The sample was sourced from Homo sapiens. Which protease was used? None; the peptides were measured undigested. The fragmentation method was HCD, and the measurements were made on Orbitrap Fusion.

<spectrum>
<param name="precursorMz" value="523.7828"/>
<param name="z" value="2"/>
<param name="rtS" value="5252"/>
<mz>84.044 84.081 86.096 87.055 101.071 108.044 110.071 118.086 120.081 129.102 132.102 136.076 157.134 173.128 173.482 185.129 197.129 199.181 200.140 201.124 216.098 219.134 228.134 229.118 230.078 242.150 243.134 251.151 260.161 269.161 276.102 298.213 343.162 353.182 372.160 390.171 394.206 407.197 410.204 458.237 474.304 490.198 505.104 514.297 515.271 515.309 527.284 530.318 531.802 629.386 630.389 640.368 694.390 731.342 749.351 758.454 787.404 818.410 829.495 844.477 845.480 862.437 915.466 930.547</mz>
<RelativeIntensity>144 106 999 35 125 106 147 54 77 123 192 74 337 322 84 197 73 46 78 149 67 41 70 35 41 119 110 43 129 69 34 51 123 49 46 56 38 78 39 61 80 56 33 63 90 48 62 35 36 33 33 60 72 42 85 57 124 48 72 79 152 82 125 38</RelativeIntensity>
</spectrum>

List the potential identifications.
AIINDLM[Oxidation]QL - confident

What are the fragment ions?
imm Q-17 at 84.044, imm L/I at 86.096, imm N at 87.055, imm Q at 101.071, y1 at 132.102, a2 at 157.134, b2 at 185.129, internal IN-28 at 200.140, internal DL-28 at 201.124, internal IN at 228.134, internal DL at 229.118, internal ND at 230.078, y2-18 at 242.150, y2-17 at 243.134, y2 at 260.161, internal M[Oxidation]Q at 276.102, b3 at 298.213, internal IND at 343.162, y3-17 at 390.171, y3 at 407.197, internal NDLM[Oxidation] at 490.198, parent-17^2+ at 515.271, b5 at 527.284, b6 at 640.368, y6-18 at 731.342, y6 at 749.351, b7 at 787.404, y7 at 862.437, b8 at 915.466

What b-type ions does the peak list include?
b2, b3, b5, b6, b7 and b8.

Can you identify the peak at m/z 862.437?
That's y7 at m/z 862.437, in other words the last 7 residues (INDLMQL), charge 1+.

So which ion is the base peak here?
The ion imm L/I gives the peak at m/z 86.096; it corresponds to the immonium ion of leucine or isoleucine.